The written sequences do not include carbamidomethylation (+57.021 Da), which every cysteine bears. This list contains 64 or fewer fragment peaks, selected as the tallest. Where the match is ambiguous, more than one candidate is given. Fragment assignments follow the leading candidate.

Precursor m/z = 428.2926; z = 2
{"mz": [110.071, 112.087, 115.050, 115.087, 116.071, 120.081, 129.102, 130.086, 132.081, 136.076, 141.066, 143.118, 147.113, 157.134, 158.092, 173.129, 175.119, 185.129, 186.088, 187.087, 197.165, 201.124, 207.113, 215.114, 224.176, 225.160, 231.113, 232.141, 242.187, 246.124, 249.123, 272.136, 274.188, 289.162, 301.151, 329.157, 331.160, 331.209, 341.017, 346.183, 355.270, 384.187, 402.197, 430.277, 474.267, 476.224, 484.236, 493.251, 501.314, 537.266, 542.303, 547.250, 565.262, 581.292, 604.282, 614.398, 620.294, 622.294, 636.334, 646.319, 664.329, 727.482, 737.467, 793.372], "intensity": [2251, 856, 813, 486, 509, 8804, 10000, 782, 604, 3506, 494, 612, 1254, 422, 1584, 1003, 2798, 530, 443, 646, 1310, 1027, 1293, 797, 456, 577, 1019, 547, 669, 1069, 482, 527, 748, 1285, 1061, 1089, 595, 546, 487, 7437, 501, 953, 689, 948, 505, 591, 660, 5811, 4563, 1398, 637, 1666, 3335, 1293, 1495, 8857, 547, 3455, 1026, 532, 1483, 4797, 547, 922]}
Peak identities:
y1 +R 175.12
y2 +G 232.14
y3 +V 331.21
y4 +V 430.28
y5 +A 501.31
y6 +I 614.40
y7 +L 727.48
b2 +KL 242.19
b3 +I 355.27
y1-NH3 158.09
y2-NH3 215.11
b2-H2O 224.18
b2-NH3 225.16
imm. R-NH3 112.09
Interpretation: KLIAVVGR
How sure: 99%
Other contenders: n/a
Modifications: none | Calculated monoisotopic mass: 854.5702 Da | Observed mass: 854.571 Da | Order taken from the database: none
Further peaks fit a co-eluting peptide: KGDTYVEFGGGR, 3+, precursor 429.21. Ions: y3 289.16, b3 301.15, y4 346.18, b4 402.20, y5 493.25, b5 565.26, y6 622.29, b6 664.33, b7 793.37

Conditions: Protease: trypsin. The spectra come from Orbitrap Exploris 480, and fragmentation was by HCD.